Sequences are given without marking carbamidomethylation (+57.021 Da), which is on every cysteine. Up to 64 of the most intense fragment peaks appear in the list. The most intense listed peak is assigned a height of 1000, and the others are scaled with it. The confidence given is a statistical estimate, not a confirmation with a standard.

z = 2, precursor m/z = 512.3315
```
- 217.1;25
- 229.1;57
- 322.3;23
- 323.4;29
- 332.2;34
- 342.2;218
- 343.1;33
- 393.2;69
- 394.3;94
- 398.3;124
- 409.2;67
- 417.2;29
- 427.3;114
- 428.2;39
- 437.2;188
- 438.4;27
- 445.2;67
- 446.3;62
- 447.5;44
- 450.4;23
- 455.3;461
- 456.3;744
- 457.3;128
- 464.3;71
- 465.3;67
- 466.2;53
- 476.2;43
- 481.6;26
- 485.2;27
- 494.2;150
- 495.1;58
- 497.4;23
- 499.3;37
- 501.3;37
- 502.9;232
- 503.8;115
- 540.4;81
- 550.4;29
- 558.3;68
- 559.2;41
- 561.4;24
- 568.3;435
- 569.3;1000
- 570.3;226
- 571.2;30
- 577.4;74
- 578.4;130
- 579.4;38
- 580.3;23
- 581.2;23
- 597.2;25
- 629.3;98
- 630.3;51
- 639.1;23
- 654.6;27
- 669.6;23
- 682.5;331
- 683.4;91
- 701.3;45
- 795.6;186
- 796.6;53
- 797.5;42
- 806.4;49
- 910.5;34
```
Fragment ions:
b2 229.1
b3 342.2
y7++ 398.3
a4 427.3
b4-H2O 437.2
b4-H2O iso1 438.4
b4 455.3
y4 456.3
y4 iso1 457.3
a5 540.4
b5-H2O 550.4
b5 568.3
y5 569.3
y5 iso1 570.3
y6 682.5
y6 iso1 683.4
y7 795.6
y7 iso1 796.6
y8 910.5
Call: LDLILPALR (firm, 99%)
Elemental formula: C48H86N12O12
Precursor error: -0.4 ppm
Explained intensity: 65%
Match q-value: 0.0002
Protein: ATP-dependent (S)-NAD(P)H-hydrate dehydratase (KP509_29G006600, A0A8T2R4B5)
Residues: 10-18
Species: Ceratopteris richardii
Measured neutral mass: 1022.648 Da

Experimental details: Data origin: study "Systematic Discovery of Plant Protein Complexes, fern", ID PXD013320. The biological source of the sample is Ceratopteris richardii. Experimental condition: run type: fraction series; material: frond extract; extract: native extract, size exclusion chromatography. The digesting enzyme was trypsin. The peptides were measured on Orbitrap Fusion. Expect fragment mass errors of up to 0.5 m/z.